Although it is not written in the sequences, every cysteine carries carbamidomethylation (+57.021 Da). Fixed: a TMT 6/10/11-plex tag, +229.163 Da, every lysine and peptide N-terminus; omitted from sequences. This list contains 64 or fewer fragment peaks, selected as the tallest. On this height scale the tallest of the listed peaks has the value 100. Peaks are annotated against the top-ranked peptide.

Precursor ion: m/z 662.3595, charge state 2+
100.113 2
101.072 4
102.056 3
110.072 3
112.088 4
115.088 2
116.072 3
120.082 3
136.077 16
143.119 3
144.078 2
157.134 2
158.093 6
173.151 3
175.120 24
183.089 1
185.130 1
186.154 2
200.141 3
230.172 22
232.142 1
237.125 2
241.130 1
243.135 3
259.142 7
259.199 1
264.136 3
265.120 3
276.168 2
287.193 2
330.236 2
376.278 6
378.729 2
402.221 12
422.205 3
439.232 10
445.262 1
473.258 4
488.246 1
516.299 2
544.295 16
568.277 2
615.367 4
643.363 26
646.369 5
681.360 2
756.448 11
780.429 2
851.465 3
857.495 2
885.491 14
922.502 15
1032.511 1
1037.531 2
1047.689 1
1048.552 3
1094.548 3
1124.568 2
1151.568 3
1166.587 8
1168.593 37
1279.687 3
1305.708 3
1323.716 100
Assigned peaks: y1 175.120, y2 276.168, y3 439.232, y4 568.277, y5 681.360, y6 780.429, y7 851.465, y8 922.502, y9 1037.531, b1 287.193, b2 402.221, b3 473.258, b4 544.295, b5 643.363, b6 756.448, b7 885.491, b8 1048.552, y1-NH3 158.093, y2-NH3 259.142, y3-NH3 422.205, a1 259.199, a3 445.262, a4 516.299, a5 615.367, a7 857.495, p 1323.716, int YT-CO 237.125, int LE 243.135, int YT 265.120, immonium E 102.056, immonium R-NH3 112.088, immonium Y 136.077, tag ion 230.172
Proposed sequence: GDAAVLEYTR
How sure: 0.99
Elemental formula: C55[13C]4H95N14[15N]O19 | Precursor mass error: +0.9 ppm | Bond coverage: 9 of 9 | Protein match: Histidinol dehydrogenase (hisD, Q0K687) | Location: 54-63 | Taxon: Cupriavidus necator | Residues whose order the peaks leave open: none

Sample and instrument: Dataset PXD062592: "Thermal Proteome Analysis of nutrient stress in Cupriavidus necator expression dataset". Sample organism: Cupriavidus necator H16. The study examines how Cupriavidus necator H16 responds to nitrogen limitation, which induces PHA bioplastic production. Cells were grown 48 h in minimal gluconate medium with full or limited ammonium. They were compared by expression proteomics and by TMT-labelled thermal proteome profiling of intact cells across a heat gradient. Cells lysed in urea or heated over a 30–100 °C gradient then lysed; tryptic digestion, TMT-10plex labelling for thermal profiling; nano-LC C18, 300 min gradient; Q Exactive positive mode, top-12 DDA HCD; MaxQuant search. Experimental condition: strain: H16; material: cells. enzyme=trypsin. Acquired on Q Exactive. Multiply charged fragments may be listed at their singly charged m/z, since the data were charge-deconvoluted.